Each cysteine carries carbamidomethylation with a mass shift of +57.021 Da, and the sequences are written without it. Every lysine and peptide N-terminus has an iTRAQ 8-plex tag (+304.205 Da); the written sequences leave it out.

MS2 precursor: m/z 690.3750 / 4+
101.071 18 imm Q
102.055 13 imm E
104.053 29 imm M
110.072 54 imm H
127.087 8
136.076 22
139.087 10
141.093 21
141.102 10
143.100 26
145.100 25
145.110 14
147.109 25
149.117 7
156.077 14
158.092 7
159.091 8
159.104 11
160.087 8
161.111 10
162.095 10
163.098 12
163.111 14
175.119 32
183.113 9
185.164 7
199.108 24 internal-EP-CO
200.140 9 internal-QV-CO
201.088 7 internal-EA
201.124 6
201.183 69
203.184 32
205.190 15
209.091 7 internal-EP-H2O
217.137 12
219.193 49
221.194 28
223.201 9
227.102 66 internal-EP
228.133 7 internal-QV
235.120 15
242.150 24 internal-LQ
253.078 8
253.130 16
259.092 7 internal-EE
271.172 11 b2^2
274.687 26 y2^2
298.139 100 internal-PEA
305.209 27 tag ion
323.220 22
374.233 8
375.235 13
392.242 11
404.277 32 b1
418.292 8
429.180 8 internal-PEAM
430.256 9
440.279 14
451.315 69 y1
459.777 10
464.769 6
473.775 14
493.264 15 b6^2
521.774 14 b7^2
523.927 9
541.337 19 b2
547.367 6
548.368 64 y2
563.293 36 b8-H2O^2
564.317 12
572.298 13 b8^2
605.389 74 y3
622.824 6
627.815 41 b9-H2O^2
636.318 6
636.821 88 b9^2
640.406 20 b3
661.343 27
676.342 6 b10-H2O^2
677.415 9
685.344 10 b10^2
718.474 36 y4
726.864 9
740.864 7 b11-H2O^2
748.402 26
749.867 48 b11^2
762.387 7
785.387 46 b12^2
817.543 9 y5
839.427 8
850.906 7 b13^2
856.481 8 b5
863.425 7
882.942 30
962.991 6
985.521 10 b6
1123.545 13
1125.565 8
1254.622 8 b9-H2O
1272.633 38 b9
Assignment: VHVSEEGTEPEAMLQVLGPK
Confidence: 0.99
PTMs: only the fixed ones
Molecular formula: C107[13C]14H200N30[15N]2O38S
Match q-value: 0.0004
Protein: Gelsolin (GSN, P06396)
Location: 258-277
Species: Homo sapiens
Measured neutral mass: 2757.471 Da
Stretches of unproven order: S4-E5, L14-Q15

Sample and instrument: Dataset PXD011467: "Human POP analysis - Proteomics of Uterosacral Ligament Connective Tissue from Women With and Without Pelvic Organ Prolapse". The biological source of the sample is Homo sapiens. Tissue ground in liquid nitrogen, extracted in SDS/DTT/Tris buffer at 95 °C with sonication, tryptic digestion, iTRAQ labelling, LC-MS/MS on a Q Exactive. Protease used: trypsin. Mass spectrometer used: Q Exactive.